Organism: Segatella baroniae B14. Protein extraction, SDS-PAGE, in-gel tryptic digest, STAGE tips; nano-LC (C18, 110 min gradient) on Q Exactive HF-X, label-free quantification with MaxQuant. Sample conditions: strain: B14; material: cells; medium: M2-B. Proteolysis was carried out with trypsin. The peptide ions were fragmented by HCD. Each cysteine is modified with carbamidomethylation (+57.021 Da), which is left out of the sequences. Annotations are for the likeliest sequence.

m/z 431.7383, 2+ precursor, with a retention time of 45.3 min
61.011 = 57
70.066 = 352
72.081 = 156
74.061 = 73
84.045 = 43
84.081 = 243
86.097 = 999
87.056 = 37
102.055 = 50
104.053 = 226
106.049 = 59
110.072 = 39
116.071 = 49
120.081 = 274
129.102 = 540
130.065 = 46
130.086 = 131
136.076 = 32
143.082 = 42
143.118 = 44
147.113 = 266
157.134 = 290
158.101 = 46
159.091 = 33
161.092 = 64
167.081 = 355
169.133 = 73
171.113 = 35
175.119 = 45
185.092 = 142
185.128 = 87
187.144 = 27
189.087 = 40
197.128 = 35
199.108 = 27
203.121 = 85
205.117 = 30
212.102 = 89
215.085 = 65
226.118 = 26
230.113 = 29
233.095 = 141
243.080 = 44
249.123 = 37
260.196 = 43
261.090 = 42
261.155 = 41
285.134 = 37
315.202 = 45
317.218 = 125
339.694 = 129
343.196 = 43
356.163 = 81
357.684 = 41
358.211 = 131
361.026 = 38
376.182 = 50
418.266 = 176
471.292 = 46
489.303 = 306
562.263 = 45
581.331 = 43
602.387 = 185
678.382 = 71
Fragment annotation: 147.11 = y1; 260.20 = y2; 317.22 = y3; 418.27 = y4; 489.30 = y5; 602.39 = y6; 261.09 = b2; 129.10 = y1-H2O; 130.09 = y1-NH3; 471.29 = y5-H2O; 358.21 = y7-H2O^2; 243.08 = b2-H2O; 356.16 = b3-H2O; 102.06 = a1; 233.10 = a2; 143.12 = internal GI-CO; 157.13 = internal LA-CO; 171.11 = internal GI; 185.13 = internal LA; 212.10 = internal ATG-H2O; 230.11 = internal ATG; 343.20 = internal LATG; 74.06 = imm. T; 84.05 = imm. E-H2O; 84.08 = imm. K-NH3; 86.10 = imm. L/I; 104.05 = imm. M
ID: EMLATGIK - 99%
Monoisotopic mass: 861.4630 Da | Error: -1.1 ppm | Backbone bonds with an ion: 6 of 7 | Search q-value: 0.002 | Protein match: ATP synthase subunit beta (atpD, D8DW44) | Organism: Segatella baroniae